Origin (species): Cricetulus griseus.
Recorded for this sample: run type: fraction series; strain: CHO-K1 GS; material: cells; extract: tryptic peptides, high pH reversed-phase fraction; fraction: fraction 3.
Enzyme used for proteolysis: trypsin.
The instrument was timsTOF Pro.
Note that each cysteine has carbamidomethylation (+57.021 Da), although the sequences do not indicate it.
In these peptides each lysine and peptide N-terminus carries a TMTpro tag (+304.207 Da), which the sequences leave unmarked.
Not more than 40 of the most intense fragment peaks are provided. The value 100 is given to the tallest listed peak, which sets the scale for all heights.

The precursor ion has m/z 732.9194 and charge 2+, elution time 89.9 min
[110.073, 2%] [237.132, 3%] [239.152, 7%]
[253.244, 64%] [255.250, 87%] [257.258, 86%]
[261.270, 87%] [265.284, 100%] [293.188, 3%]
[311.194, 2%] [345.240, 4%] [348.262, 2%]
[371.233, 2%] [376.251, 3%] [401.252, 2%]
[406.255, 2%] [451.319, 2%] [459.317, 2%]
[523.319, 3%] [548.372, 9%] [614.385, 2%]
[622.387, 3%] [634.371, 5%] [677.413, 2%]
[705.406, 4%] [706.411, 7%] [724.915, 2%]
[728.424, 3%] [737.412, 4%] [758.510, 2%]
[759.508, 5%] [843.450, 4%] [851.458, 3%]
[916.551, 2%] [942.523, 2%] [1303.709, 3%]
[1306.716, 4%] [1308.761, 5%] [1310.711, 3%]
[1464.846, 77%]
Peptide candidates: {"AFVDNYK": 0.90}
Modifications: only the fixed ones | Matched intensity: 5%
Peak assignments: y1 = 451.319, y2 = 614.385, y3 = 728.424, y4 = 843.450, y5 = 942.523, b1 = 376.251, b2 = 523.319, b3 = 622.387, b4 = 737.412, b5 = 851.458